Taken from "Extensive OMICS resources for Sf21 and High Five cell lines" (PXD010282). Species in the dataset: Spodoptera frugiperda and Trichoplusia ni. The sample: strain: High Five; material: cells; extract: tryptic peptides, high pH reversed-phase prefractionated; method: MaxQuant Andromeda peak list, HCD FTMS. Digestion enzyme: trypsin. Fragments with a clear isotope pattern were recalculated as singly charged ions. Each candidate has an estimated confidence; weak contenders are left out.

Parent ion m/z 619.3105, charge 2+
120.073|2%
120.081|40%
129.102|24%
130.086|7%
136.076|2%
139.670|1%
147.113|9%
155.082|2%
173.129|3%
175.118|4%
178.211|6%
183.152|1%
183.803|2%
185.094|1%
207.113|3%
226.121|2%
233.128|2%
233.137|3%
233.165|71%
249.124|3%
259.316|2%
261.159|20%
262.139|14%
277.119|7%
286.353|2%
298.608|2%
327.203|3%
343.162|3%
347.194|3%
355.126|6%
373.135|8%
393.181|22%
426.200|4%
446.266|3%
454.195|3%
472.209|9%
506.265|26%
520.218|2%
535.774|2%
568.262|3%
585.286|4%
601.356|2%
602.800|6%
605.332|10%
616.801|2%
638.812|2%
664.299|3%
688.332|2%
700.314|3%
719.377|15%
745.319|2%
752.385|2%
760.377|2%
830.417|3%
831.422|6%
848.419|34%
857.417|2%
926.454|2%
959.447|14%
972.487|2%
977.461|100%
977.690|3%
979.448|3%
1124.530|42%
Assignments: 147.11 -> y1+ +K | 262.14 -> y2+ +D | 393.18 -> y3+ +M | 506.27 -> y4+ +L | 605.33 -> y5+ +V | 719.38 -> y6+ +N | 848.42 -> y7+ +E | 977.46 -> y8+ +E | 1124.53 -> y9+ +F | 261.16 -> b2+ +LF | 129.10 -> y1-H2O+ | 130.09 -> y1-NH3+ | 959.45 -> b8-NH3+ | 233.17 -> a2+ | 249.12 -> FE-CO internal | 277.12 -> FE internal | 327.20 -> NVL internal | 343.16 -> ENV internal | 355.13 -> EEN-H2O internal | 373.14 -> EEN internal | 120.08 -> imm(F)
Hits:
  LFEENVLMDK - 0.99
Modifications: none
Molecular formula: C55H88N12O18S
Calculated mass: 1236.6060 Da
Share of listed intensity explained: 80%
Bonds covered: 9 of 9
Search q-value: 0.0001